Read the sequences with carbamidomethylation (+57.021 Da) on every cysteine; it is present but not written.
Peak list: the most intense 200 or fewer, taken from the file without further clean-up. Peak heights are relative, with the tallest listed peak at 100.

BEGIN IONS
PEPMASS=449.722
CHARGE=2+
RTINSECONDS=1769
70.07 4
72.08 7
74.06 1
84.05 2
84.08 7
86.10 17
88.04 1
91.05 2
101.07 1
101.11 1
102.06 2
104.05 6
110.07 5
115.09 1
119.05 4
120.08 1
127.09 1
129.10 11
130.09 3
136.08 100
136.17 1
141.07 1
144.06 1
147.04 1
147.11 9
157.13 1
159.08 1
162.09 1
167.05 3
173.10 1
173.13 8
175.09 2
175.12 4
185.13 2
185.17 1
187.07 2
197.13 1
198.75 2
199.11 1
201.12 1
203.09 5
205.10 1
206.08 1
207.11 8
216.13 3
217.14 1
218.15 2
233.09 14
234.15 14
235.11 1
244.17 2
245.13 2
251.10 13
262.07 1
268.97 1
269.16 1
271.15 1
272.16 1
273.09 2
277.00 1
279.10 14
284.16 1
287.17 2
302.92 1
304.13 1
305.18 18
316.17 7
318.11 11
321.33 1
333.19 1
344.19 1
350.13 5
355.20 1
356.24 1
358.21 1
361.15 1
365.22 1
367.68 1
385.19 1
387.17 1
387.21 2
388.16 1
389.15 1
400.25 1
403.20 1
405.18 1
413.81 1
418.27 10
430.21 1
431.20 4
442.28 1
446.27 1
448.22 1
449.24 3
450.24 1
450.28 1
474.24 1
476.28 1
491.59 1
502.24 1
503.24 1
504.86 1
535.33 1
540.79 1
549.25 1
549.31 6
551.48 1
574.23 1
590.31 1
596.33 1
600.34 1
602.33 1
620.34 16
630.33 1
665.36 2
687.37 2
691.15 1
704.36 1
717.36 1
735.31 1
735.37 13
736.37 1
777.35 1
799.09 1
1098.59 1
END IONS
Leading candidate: YDAMIASK (prob. 0.99)
Mods: none | Formula: C39H63N9O13S | Calculated monoisotopic mass: 897.4266 Da | Matched intensity: 73% | Bonds covered: 7 of 7 | From protein: Outer membrane protein (FUT82_11225, A0A0B7GUJ8) | Location: 87-94 | Neutral mass: 897.429 Da
Peak identities: 84.08: imm(K-NH3), 86.10: imm(L/I), 88.04: imm(D), 101.11: imm(K), 104.05: imm(M), 129.10: y1-H2O, 130.09: y1-NH3, 136.08: imm(Y), 141.07: internal AS-H2O, 147.11: y1, 157.13: internal IA-CO, 159.08: internal AS, 175.09: internal AM-CO, 185.13: internal IA, 187.07: internal DA, 201.12: y4-NH3 2+, 203.09: internal AM, 216.13: y2-H2O, 217.14: internal MI-CO, 234.15: y2, 245.13: internal MI, 251.10: a2, 272.16: internal IAS, 279.10: b2, 287.17: y3-H2O, 305.18: y3, 316.17: internal AMI, 318.11: internal DAM, 350.13: b3, 387.21: internal AMIA, 400.25: y4-H2O, 403.20: internal MIAS, 418.27: y4, 431.20: internal DAMI, 549.31: y5, 602.33: y6-H2O, 620.34: y6, 717.36: y7-H2O, 735.37: y7, 736.37: y7 isotope

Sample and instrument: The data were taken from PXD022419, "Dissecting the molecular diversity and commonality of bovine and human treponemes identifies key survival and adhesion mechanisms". The protease used was trypsin. Source instrument: Q Exactive.